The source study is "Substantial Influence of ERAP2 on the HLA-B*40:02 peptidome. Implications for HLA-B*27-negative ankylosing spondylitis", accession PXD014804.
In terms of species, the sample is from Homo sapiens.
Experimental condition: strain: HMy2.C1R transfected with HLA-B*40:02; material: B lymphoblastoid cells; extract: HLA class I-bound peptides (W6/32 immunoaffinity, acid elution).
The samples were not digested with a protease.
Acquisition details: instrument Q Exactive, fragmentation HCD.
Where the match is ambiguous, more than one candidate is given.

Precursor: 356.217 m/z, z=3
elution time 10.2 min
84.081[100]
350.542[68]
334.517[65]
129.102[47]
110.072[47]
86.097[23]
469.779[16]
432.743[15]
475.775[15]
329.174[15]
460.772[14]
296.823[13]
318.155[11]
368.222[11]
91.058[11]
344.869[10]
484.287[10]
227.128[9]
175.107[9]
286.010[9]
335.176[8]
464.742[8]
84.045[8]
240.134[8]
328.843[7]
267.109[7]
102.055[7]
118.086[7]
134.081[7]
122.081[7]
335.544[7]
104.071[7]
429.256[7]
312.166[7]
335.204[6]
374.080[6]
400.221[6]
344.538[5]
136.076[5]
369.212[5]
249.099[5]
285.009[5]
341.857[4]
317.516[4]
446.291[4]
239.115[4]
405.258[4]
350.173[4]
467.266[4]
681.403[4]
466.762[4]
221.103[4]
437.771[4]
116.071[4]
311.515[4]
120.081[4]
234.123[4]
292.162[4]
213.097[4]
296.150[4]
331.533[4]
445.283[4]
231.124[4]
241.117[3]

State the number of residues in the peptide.
Residues: 9.

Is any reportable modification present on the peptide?
No, there is none to report.

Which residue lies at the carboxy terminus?
Valine (V)

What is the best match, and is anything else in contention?
KEKLQKHGV - confident

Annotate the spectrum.
immonium E-18 84.045
immonium K-17 84.081
immonium L/I 86.097
immonium E 102.055
immonium H 110.072
y1 118.086
y2 175.107
b2-18 240.134
b2-17 241.117
y3 312.166
prec-17(3+) 350.542
b3-18 368.222
b3-17 369.212
y7(2+) 405.258
b7-18(2+) 437.771
y8-18(2+) 460.772
b8-17(2+) 466.762
b8-17(2+) iso1 467.266
y8(2+) 469.779
y6 681.403

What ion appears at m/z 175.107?
The peak at m/z 175.107 is assigned to y2, which represents the last 2 residues (GV), charge 1+.

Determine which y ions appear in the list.
y1, y2, y3, y6, y7 and y8.

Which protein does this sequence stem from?
Dehydrodolichyl diphosphate synthase complex subunit DHDDS (DHDDS, Q86SQ9), residues 108 to 116.